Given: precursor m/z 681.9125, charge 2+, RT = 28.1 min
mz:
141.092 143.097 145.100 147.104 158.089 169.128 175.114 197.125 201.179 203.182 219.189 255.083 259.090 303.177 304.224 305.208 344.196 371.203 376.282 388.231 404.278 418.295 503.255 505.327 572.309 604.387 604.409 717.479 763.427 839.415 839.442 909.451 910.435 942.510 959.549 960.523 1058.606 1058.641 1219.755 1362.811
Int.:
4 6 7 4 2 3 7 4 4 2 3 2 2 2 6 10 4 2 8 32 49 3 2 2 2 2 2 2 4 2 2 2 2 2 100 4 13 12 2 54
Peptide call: (itraq8)-VPVFLDGGVR, 90%
Mods: an iTRAQ 8-plex tag on the N-terminus | Molecular formula: C56[13C]7H103N16[15N]O16 | Mass error: +9.6 ppm | Explained intensity: 68% | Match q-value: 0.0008 | Precursor neutral mass: 1361.810 Da
Annotated peaks:
ion	m/z
y(1)-NH3	158.09
internal-PVF	344.20
y(4)-NH3	371.20
a(1)	376.28
y(4)	388.23
b(1)	404.28
y(5)	503.26
internal-PVFLD	572.31
y(9)-NH3	942.51
y(9)	959.55
precursor	1362.81

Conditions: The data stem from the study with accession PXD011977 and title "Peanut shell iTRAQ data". The biological material was derived from Arachis hypogaea. Conditions of this sample: run type: fraction series; material: shell; extract: high-pH reversed-phase peptide fraction; itraq channels: mixed treatment conditions. The digestion used trypsin. Spectra from TripleTOF 5600.